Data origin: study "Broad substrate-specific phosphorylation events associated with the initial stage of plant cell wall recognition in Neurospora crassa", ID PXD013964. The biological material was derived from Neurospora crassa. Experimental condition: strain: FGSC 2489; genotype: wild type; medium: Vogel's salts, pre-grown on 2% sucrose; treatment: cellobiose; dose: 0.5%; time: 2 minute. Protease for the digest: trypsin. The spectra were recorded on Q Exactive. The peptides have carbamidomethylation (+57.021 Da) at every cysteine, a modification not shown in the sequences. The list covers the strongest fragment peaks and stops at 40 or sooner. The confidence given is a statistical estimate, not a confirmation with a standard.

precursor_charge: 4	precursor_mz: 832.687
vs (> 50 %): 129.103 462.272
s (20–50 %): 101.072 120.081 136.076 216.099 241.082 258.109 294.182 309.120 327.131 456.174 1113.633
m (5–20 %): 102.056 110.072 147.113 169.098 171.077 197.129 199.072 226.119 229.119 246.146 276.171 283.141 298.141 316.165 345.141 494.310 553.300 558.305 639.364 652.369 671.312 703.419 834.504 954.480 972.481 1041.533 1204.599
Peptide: ESQEIGSEFHLTSLPQGFKVPEALAAVPAFK 60%
Measured neutral mass: 3326.719 Da
Assigned peaks:
imm Q: 101.072
a1+: 102.056
imm H: 110.072
imm F: 120.081
y1-H2O+: 129.103
y1+: 147.113
b2-H2O+: 199.072
y2-H2O+: 276.171
int PQG: 283.141
y2+: 294.182
int PEA: 298.141
int PAF: 316.165
b3-H2O+: 327.131
b3+: 345.141
b4-H2O+: 456.174
y4+: 462.272
int PEALAA: 553.300
int PQGFK: 558.305
y7+: 703.419
y11+: 1113.633